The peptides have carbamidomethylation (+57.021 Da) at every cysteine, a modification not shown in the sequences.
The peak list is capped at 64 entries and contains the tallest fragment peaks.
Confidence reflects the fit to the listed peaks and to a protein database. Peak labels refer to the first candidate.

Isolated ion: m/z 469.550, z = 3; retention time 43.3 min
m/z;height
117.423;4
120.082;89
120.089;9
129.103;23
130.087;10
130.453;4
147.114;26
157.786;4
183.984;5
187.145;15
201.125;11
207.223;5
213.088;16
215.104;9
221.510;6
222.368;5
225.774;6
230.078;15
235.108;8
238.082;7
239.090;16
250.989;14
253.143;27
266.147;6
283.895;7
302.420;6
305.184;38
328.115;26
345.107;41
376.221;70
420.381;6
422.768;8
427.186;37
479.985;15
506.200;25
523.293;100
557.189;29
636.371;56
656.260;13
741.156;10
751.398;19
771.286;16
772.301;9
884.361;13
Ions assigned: {"120.08": "imm. F", "129.10": "y1-H2O", "130.09": "y1-NH3", "147.11": "y1", "213.09": "int. DP", "215.10": "int. DV", "230.08": "b2", "253.14": "y5-H2O²⁺", "305.18": "y3", "328.12": "int. DPD", "345.11": "b3", "376.22": "y4", "427.19": "int. DPDV", "523.29": "y5", "557.19": "b5", "636.37": "y6", "656.26": "b6", "751.40": "y7", "771.29": "b7", "884.36": "b8"}
Call: DNDPDVDLFAGTK, highly likely
Modifications: none
Explained intensity: 76%
Stretches of unproven order: D1-N2, P4-D5, G11-T12

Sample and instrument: Sample organism: Homo sapiens. Proteins were cut into peptides with trypsin. Fragmentation technique: HCD.